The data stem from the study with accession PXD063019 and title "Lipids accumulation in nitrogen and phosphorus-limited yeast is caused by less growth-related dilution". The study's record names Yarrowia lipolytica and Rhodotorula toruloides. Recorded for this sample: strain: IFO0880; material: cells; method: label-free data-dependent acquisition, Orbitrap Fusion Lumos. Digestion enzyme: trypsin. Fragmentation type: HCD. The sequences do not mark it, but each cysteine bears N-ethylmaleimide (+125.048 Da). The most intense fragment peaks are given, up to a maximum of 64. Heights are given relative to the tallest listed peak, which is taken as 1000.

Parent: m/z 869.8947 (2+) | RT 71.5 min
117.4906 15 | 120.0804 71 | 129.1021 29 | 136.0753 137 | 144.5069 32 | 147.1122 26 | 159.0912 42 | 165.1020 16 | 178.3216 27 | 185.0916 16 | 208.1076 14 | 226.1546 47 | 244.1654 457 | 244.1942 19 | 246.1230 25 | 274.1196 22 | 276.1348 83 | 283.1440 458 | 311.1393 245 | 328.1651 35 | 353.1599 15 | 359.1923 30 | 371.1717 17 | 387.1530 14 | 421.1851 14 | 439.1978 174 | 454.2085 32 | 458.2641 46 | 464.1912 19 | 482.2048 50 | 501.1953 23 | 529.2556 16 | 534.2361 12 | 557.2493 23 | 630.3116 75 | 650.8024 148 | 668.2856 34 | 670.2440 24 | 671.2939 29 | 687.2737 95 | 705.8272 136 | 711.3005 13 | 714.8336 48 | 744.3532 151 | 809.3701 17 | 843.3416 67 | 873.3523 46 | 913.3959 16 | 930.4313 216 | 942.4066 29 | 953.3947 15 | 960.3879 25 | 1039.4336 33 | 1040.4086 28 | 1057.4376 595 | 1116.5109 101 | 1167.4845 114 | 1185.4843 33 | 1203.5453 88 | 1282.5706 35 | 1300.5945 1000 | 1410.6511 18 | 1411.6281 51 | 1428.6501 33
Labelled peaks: 147.1122 y1+; 244.1654 y2+; 359.1923 y3+; 458.2641 y4+; 630.3116 y6+; 744.3532 y7+; 930.4313 y8+; 1116.5109 y9+; 1203.5453 y10+; 1300.5945 y11+; 650.8024 y11++; 1428.6501 y12+; 714.8336 y12++; 311.1393 b2+; 439.1978 b3+; 809.3701 b6+; 129.1021 y1-H2O+; 226.1546 y2-H2O+; 1410.6511 y12-H2O+; 1411.6281 y12-NH3+; 705.8272 y12-H2O++; 421.1851 b3-H2O+; 283.1440 a2+; 185.0916 internal PS; 246.1230 internal SW-CO; 274.1196 internal SW; 276.1348 internal FQ; 353.1599 internal PSW-H2O; 371.1717 internal PSW; 387.1530 internal GDVD; 557.2493 internal PSWW; 671.2939 internal PSWWN; 120.0804 F immonium; 136.0753 Y immonium; 159.0912 W immonium
Assignment: YFQPSWWNGDVDPK, probability 99%
Modified residues: none
Molecular formula: C83H107N19O23
Theoretical neutral mass: 1737.7787 Da
Precursor error: -2.2 ppm